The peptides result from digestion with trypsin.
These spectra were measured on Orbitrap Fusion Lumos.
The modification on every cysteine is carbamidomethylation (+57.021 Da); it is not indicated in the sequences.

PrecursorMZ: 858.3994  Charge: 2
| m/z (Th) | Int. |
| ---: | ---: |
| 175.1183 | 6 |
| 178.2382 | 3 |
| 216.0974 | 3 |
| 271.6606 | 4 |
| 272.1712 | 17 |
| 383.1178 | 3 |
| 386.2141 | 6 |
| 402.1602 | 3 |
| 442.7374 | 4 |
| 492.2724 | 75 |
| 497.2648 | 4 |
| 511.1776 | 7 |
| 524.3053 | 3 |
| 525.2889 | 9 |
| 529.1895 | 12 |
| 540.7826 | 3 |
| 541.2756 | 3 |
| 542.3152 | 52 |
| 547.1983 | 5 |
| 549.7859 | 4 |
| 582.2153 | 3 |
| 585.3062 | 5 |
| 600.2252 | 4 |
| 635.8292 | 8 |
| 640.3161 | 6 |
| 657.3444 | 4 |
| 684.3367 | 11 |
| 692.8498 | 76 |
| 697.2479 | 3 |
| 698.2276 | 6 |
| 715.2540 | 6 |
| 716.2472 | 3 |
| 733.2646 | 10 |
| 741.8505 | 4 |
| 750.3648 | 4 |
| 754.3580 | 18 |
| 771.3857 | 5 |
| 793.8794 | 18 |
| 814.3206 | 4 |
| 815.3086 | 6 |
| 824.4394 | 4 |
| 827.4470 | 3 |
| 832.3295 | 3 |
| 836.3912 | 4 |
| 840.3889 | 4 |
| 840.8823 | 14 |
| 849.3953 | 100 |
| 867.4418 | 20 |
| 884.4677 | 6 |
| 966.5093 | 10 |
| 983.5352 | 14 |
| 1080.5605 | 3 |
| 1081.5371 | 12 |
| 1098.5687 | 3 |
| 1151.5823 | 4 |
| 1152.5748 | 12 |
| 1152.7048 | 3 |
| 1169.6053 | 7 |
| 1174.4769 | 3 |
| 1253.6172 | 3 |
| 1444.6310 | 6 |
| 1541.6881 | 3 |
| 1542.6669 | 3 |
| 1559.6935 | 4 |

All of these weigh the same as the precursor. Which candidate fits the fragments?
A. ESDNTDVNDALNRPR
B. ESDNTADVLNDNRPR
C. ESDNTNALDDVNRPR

The peptide is ESDNTADVLNDNRPR (B). Matching the b and y ions to the spectrum gives 13 for A, 23 for B and 13 for C.

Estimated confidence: 99%
Peak labels:
- 849.3953: precursor-H2O^2
- 692.8498: y12^2
- 492.2724: y8^2
- 542.3152: y4
- 867.4418: y7-NH3
- 793.8794: y14^2
- 754.3580: y6-NH3
- 272.1712: y2
- 983.5352: y8
- 529.1895: b5-H2O
- 1081.5371: y9-NH3
- 1152.5748: y10-NH3
- 684.3367: y12-NH3^2
- 966.5093: y8-NH3
- 733.2646: b7
- 525.2889: y4-NH3
- 635.8292: y11^2
- 1169.6053: y10
- 715.2540: b7-H2O
- 884.4677: y7
- 175.1183: y1
- 1444.6310: b13
- 640.3161: y5-NH3
- 815.3086: b8-NH3
- 547.1983: b5
- 585.3062: y10^2
- 771.3857: y6
- 814.3206: b8-H2O
- 741.8505: y13-NH3^2
- 600.2252: b6-H2O
- 750.3648: y13^2
- 657.3444: y5
- 1151.5823: y10-H2O
- 549.7859: y9^2
- 442.7374: y7^2
- 1098.5687: y9
- 402.1602: DNTA internal
- 1174.4769: b11
- 1253.6172: y11-NH3
- 832.3295: b8
- 1080.5605: y9-H2O
- 216.0974: NT internal
- 1541.6881: b14
- 541.2756: y9-NH3^2
- 540.7826: y9-H2O^2
- 524.3053: y4-H2O